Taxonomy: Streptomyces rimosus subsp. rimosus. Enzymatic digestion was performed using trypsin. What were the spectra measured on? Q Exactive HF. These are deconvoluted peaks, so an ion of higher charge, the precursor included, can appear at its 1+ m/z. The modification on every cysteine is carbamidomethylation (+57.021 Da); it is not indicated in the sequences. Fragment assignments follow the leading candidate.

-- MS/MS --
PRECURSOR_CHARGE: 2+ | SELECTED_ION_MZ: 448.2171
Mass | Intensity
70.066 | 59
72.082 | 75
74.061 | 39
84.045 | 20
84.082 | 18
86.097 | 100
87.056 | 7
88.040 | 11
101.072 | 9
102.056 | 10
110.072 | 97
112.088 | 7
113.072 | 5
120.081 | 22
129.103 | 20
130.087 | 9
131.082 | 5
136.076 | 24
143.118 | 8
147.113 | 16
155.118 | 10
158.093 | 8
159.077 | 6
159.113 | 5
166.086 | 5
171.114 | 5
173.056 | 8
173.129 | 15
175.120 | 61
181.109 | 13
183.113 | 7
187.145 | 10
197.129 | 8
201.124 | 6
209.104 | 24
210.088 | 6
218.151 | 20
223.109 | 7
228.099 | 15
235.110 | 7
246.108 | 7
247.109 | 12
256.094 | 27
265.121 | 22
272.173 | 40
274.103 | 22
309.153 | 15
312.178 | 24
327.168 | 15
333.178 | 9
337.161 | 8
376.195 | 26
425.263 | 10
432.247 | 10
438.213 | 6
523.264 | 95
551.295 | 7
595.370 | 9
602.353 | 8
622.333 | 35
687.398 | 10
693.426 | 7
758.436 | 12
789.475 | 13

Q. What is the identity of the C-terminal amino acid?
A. Arginine (R)

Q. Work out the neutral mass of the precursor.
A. 894.420 Da, from (m/z − 1.00728) × 2.

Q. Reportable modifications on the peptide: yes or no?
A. No reportable modification.

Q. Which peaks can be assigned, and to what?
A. y_1 +R 175.120, y_3 +SN 376.195, y_4 +F 523.264, y_5 +V 622.333, b_2 +DG 173.056, b_3 +T 274.103, y_1-NH3 158.093, b_3-H2O 256.094, a_1 88.040, a_3 246.108, imm(V) 72.082, imm(T) 74.061, imm(N) 87.056, imm(R-NH3) 112.088, imm(F) 120.081

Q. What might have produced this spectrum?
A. DGTVFSNR
Confidence: almost certain, 98%

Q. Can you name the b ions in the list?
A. b2 and b3.

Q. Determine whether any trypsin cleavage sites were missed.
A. No.

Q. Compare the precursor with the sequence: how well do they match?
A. +0.1 ppm, based on a calculated m/z of 448.2170.